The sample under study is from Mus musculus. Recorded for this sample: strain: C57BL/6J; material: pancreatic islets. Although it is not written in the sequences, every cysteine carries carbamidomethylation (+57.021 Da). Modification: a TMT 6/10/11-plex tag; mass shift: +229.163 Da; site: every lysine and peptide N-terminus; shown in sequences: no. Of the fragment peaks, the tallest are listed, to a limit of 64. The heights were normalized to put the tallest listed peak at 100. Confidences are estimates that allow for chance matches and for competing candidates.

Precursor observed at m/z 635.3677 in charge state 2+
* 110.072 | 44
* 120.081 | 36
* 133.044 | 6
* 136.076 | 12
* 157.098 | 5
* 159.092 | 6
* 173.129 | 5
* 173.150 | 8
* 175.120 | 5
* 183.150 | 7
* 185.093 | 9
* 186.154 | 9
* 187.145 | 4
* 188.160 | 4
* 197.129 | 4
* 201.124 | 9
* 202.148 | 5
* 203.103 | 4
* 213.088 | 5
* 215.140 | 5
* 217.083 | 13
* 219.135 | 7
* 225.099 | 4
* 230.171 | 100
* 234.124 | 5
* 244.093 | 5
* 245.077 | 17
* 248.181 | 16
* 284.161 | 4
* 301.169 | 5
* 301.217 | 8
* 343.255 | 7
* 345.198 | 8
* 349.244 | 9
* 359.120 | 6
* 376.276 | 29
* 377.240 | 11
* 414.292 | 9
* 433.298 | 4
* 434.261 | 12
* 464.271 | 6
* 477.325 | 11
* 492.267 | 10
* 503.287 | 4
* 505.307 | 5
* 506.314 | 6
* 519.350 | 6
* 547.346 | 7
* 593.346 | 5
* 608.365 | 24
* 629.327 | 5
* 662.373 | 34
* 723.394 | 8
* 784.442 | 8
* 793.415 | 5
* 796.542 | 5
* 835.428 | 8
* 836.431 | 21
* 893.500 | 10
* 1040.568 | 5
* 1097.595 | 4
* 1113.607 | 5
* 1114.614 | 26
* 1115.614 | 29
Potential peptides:
* FGLN[Deamidated]MTK (99%)
Calculated mass: 1268.7204 Da
Explained intensity: 41%
Organism: Mus musculus
Measured neutral mass: 1268.721 Da
Fragment annotation: 230.171 intact tag | 120.081 immonium F | 662.373 b4 | 376.276 y1 | 608.365 y3 | 434.261 b2 | 377.240 b1 | 477.325 y2 | 893.500 y6 | 349.244 a1 | 723.394 y4 | 547.346 b3 | 519.350 a3 | 793.415 b5